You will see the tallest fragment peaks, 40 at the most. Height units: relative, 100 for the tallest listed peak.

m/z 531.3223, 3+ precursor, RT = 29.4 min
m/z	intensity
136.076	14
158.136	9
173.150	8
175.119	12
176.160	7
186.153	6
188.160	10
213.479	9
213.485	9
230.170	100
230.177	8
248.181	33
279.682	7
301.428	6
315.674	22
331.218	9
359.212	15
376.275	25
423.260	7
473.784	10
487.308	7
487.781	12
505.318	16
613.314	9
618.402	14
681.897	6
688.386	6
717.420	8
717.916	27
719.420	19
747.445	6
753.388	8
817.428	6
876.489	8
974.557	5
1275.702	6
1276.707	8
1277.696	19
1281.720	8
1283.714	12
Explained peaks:
* 376.275 = y_1 +K(+229.16)
* 505.318 = y_2 +E
* 618.402 = y_3 +L
* 747.445 = y_4 +E
* 876.489 = y_5 +E
* 359.212 = b_1 +(+229.16)-E
* 423.260 = b_3^2+ +K(+229.16)E
* 974.557 = b_4 +E
* 487.781 = b_4^2+
* 487.308 = y_2-H2O
* 331.218 = a_1
* 230.170 = intact tag
Potential peptides: {"(+229.16)-EK(+229.16)EELEK(+229.16)": 0.60, "(+229.16)-EK(+229.16)EEIEK(+229.16)": 0.40}
The I/L forms fit the peaks equally well.

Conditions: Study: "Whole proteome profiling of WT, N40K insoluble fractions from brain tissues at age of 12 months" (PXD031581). The biological source of the sample is Mus musculus. Insoluble proteome of hippocampus from 12-month-old wild-type and N40K transgenic mice (splicing-related Alzheimer's disease model) was profiled to find protein changes in insoluble fractions. Samples were TMT-multiplexed and fractionated by basic pH reverse-phase chromatography before LC-MS/MS. Experimental condition: run type: fraction series; material: hippocampus; time: 12 months of age; extract: RIPA-insoluble fraction (8 M urea, 2% SDS); tmt mix: wild type and N40K transgenic; fraction: 30. Digest: trypsin. Instrument: Q Exactive HF, HCD.